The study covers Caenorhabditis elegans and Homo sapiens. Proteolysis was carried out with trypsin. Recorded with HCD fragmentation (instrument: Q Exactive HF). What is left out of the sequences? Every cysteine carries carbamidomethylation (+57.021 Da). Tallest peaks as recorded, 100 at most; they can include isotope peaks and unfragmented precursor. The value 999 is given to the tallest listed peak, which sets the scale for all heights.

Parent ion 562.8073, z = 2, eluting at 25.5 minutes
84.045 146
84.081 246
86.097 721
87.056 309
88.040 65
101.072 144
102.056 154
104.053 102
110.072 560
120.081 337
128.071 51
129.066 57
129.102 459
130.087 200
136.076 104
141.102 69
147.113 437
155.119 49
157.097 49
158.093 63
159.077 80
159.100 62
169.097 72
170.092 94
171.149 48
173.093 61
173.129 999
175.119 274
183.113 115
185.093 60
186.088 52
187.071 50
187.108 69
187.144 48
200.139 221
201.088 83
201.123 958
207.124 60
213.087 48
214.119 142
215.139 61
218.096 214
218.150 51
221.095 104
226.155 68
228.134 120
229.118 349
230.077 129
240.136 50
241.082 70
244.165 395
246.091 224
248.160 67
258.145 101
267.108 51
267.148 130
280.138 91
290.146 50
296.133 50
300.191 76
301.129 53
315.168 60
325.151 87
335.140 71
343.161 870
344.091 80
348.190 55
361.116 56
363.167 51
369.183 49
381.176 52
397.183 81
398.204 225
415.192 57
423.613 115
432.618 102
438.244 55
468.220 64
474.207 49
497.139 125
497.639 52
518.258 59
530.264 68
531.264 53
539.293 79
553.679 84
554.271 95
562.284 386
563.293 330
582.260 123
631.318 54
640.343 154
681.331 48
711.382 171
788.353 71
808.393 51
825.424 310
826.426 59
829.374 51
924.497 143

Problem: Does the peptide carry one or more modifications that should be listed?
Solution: No.

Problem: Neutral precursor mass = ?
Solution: 1123.600 Da [(m/z − 1.00728) × 2].

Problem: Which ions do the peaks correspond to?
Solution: 84.08 (immonium K-NH3) | 86.10 (immonium L/I) | 87.06 (immonium N) | 110.07 (immonium H) | 129.10 (y1-H2O) | 130.09 (y1-NH3) | 147.11 (y1) | 173.13 (a2) | 183.11 (b2-H2O) | 201.12 (b2) | 226.16 (y2-H2O) | 244.17 (y2) | 296.13 (int(TGH)) | 300.19 (b3) | 397.18 (int(TTGH)) | 438.24 (y4) | 539.29 (y5) | 640.34 (y6) | 711.38 (y7) | 808.39 (y8-NH3) | 825.42 (y8) | 826.43 (y8 M+1) | 924.50 (y9)

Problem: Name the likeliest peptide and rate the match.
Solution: SLVNATTGHPK, 0.99

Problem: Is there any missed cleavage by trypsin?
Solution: The peptide contains none.

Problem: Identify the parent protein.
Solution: formate--tetrahydrofolate ligase (CELE_K07E3.4, Q21284, Caenorhabditis elegans), residues 505 to 515.

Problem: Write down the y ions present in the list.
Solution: y1, y2, y4, y5, y6, y7, y8 and y9.